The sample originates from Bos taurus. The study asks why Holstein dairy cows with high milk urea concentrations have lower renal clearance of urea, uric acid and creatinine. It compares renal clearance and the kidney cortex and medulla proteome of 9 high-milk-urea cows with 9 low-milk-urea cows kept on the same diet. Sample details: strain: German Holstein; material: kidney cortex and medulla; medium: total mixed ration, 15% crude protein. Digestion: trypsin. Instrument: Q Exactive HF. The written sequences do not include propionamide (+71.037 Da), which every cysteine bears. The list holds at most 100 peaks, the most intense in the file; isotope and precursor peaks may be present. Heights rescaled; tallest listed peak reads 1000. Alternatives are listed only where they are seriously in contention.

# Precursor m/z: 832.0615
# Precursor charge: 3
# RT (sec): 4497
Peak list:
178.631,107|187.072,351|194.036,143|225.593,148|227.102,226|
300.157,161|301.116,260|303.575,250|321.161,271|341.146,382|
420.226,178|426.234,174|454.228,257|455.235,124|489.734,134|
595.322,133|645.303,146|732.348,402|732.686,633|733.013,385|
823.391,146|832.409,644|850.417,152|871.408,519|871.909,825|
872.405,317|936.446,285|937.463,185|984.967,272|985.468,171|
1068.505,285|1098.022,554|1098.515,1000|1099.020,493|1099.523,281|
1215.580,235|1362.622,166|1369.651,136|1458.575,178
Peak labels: 1098.515 -> y19^2 13C, 871.909 -> y15^2 13C, 732.686 -> y19^3 13C, 1098.022 -> y19^2, 871.408 -> y15^2, 1099.020 -> y19^2 13C2, 732.348 -> y19^3, 341.146 -> int(PEN), 187.072 -> b2, 872.405 -> y15^2 13C2, 1099.523 -> y19^2 13C3, 984.967 -> y17^2, 321.161 -> y2, 454.228 -> int(IPEN), 420.226 -> y3, 985.468 -> y17^2 13C, 300.157 -> b3, 850.417 -> b8, 1369.651 -> b13, 489.734 -> y8^2, 455.235 -> int(IPEN) 13C
Sequence: DAIPENLPPLTADFAEDKDVCK + a sodium ion in place of a proton (+21.982 Da) (site open)
ID confidence: 40%